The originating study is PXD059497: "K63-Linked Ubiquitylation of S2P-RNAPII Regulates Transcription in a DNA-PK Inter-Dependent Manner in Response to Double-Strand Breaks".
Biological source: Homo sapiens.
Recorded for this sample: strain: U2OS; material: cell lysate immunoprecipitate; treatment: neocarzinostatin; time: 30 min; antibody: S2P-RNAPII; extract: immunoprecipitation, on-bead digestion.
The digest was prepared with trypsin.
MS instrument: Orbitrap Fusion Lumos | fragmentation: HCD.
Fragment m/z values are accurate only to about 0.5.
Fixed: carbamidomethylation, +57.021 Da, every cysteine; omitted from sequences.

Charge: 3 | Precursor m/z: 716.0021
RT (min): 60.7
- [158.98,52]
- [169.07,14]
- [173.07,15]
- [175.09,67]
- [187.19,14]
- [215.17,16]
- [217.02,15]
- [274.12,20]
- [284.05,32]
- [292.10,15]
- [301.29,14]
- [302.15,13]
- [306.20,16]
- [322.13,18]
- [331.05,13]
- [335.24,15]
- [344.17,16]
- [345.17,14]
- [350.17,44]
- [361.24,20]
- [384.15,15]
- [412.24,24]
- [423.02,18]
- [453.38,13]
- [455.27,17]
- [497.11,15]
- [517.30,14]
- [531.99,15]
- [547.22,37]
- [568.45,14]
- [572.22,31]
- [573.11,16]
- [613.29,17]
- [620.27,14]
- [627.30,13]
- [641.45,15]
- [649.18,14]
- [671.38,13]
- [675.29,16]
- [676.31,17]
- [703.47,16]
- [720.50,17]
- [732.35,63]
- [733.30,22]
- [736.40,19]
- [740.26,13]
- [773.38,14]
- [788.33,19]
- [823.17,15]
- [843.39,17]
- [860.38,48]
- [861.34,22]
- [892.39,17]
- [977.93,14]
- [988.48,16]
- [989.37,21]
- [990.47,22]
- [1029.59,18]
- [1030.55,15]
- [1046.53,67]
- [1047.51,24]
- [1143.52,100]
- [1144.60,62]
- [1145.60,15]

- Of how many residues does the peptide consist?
  Length: 16 residues.

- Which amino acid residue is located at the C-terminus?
  R = arginine.

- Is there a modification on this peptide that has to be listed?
  No modification to report.

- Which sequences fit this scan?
  YKYWFSQPGEQGQWWR
Reliability: 0.99

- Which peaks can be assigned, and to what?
  158.98 [imm W], 175.09 [y(1)], 274.12 [b(2)-H2O or y(3)^2+], 292.10 [b(2)], 344.17 [y(2)-NH3], 361.24 [y(2)], 455.27 [b(3)], 547.22 [y(3)], 572.22 [y(9)^2+], 613.29 [a(4)], 675.29 [y(4)], 732.35 [y(5)], 733.30 [y(5) isotope], 736.40 [b(12)^2+], 788.33 [b(5)], 843.39 [y(6)-NH3], 860.38 [y(6)], 861.34 [y(6) isotope], 989.37 [y(7)], 1046.53 [y(8)], 1047.51 [y(8) isotope], 1143.52 [y(9)], 1144.60 [y(9) isotope]

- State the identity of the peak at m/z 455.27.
  The peak at m/z 455.27 comes from b(3), that is, the first 3 residues (YKY), charge 1+.

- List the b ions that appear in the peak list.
  b2, b3, b5 and b12.

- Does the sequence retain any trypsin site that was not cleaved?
  After K2; 1 in total.